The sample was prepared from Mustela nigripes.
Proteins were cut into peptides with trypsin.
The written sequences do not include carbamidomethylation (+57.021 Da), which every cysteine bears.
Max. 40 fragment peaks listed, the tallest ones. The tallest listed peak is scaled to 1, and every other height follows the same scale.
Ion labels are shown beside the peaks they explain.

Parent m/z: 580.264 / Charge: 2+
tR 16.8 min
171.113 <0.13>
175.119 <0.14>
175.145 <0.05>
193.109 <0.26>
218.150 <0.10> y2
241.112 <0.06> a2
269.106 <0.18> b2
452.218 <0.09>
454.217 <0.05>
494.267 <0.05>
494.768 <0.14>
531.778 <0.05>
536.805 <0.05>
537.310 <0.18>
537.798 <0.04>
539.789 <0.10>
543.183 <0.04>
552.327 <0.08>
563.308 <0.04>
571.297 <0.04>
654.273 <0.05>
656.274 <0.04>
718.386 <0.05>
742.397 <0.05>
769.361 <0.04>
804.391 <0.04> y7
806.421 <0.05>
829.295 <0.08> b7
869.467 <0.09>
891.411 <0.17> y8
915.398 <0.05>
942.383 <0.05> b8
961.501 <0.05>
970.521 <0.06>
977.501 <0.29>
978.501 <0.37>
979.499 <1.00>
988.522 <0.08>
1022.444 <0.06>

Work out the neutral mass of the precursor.
It comes to 1158.513 Da, via (m/z − 1.00728) × 2.

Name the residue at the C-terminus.
Lysine (K)

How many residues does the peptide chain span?
Length: 10 residues.

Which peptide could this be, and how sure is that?
HMSWDDGLAK [99%]

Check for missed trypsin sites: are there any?
None.

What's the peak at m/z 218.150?
It is y2 at m/z 218.150: the last 2 residues (AK), charge 1+.